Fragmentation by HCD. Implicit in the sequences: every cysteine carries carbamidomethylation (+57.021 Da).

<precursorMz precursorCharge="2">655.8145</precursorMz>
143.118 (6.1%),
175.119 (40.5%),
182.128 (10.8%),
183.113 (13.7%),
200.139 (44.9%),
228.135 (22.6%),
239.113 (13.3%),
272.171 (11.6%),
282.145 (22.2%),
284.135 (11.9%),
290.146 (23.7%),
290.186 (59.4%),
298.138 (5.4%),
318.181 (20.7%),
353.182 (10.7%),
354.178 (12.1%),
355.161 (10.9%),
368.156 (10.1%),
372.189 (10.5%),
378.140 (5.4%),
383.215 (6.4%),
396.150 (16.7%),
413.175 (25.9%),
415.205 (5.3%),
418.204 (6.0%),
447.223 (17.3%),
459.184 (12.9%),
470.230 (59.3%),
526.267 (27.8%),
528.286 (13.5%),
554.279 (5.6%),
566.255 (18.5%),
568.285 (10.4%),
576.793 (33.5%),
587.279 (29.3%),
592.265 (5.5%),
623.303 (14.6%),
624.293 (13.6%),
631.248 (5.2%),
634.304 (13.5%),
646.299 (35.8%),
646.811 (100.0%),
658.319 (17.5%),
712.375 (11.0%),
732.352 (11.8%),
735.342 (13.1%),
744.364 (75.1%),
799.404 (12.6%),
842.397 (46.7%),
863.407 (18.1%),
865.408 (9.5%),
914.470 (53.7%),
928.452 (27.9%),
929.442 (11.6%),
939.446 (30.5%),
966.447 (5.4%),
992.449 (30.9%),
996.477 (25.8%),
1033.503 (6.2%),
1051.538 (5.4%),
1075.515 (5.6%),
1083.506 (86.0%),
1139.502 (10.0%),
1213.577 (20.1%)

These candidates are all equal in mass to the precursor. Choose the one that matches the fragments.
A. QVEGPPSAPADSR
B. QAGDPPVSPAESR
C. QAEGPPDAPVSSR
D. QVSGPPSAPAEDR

Selected: D, QVSGPPSAPAEDR. Counting the matched b and y ions gives 3 for A, 2 for B, 1 for C and 11 for D.

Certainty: 90%
Peaks accounted for: y(1) 175.119 | a(2) 200.139 | b(2) 228.135 | internal PPS 282.145 | y(2) 290.146 | b(3)-NH3 298.138 | internal PPSA 353.182 | b(4)-H2O 354.178 | b(4)-NH3 355.161 | b(4) 372.189 | y(9)^2+ 470.230 | y(5) 587.279 | parent-H2O^2+ 646.811 | y(6) 658.319 | y(8) 842.397 | y(9) 939.446 | y(10) 996.477 | y(11) 1083.506